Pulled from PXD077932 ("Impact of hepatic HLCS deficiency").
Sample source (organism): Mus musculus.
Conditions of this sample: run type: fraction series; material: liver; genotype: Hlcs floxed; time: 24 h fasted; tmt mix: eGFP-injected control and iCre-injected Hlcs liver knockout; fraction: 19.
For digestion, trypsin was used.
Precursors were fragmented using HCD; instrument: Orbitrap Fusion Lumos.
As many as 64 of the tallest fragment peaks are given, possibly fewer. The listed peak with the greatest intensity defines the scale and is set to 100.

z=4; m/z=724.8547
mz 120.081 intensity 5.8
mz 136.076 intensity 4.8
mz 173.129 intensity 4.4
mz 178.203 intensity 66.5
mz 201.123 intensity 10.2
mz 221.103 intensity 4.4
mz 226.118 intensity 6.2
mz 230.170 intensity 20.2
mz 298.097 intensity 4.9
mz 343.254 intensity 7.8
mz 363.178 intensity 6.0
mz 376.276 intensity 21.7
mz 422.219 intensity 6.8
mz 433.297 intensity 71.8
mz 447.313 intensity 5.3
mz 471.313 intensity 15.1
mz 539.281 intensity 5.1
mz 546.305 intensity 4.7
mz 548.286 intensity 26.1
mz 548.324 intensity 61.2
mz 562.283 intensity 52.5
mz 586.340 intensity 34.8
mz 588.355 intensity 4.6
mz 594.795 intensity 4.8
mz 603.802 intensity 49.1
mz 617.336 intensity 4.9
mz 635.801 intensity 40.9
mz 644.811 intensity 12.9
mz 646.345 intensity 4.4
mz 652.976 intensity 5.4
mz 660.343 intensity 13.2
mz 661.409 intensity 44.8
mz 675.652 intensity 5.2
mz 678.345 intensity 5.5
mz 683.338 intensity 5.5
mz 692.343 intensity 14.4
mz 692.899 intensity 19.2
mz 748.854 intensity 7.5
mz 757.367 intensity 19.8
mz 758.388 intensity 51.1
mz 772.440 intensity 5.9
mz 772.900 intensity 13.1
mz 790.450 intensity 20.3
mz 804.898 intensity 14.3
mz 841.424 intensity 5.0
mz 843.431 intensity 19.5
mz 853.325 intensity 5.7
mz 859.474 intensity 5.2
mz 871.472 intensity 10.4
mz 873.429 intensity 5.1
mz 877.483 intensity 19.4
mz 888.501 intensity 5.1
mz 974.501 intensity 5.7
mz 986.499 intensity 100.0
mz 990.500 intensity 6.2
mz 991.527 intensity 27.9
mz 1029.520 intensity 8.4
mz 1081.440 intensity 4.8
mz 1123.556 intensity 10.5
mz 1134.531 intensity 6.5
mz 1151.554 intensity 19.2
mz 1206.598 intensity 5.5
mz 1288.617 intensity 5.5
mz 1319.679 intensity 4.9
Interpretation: [TMT6plex]-LQN[Deamidated]GDLDHM[Oxidation]IPQHC[Carbamidomethyl]NSELDGK[TMT6plex]
How sure: confident, 99%
Cleavages seen: 18 of 20
Source protein: Metal cation symporter ZIP14 (Slc39a14, Q75N73)
Location: 274-294
Species: Mus musculus
Observed mass: 2895.390 Da
Residues whose order the peaks leave open: G4-D5, P11-Q12
Identified fragments: 226.118 int. PQ | 230.170 intact tag | 298.097 int. HC[Carbamidomethyl] | 343.254 b1+ | 363.178 int. PQH | 376.276 y1+ | 433.297 y2+ | 471.313 b2+ | 548.324 y3+ | 562.283 b8++ | 586.340 b3+ | 635.801 b9++ | 644.811 y9++ | 661.409 y4+ | 683.338 b10-H2O++ | 692.343 b10++ | 748.854 y11-NH3++ | 757.367 y11++ | 758.388 b5+ | 772.440 y5-H2O+ | 790.450 y5+ | 804.898 b12++ | 859.474 y6-H2O+ | 871.472 b6+ | 873.429 b13++ | 877.483 y6+ | 974.501 y7-NH3+ | 986.499 b7+ | 991.527 y7+ | 1123.556 b8+ | 1134.531 y8-NH3+ | 1151.554 y8+ | 1206.598 b9-CH4SO+ | 1288.617 y9+ | 1319.679 b10-CH4SO+